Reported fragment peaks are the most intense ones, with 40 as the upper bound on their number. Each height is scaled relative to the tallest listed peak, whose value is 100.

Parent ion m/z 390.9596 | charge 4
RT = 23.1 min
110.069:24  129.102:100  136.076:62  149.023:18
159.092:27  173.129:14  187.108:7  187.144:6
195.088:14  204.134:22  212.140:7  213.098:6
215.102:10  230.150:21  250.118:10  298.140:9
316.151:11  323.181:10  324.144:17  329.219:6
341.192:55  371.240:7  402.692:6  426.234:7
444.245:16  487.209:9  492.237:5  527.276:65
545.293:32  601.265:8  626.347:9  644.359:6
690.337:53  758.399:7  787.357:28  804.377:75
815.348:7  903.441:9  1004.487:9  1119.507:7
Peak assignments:
y2	204.134
y3	341.192
y4	527.276
y5	690.337
y6	804.377
y6++	402.692
y7	903.441
y8	1004.487
y9	1119.507
y1-H2O	129.102
y2-NH3	187.108
y3-H2O	323.181
y6-NH3	787.357
a2	187.144
internal HG	195.088
internal TK-H2O	212.140
internal VD	215.102
internal TK	230.150
internal VDT-H2O	298.140
internal VDT	316.151
internal WH	324.144
internal TKV	329.219
internal TKVD	444.245
internal YWH	487.209
imm. H	110.069
imm. Y	136.076
imm. W	159.092
Ranked matches: {"ITKVDTVNYWHGK": "99%"}
Chemical formula: C72H109N19O20; Cleavages seen: 8 of 12; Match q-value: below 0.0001; Organism: Sordaria macrospora; Measured neutral mass: 1559.809 Da

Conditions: organism=Sordaria macrospora. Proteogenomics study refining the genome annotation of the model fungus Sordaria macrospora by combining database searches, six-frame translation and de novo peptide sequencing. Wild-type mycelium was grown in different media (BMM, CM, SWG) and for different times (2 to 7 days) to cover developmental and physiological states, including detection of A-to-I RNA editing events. Sample conditions: strain: R19027 (wild type); genotype: wild type; genome: PRJNA391581; material: mycelium; time: 7 days; medium: BMM liquid medium; method: trypsin digestion, pH 8. Protein cleavage by trypsin.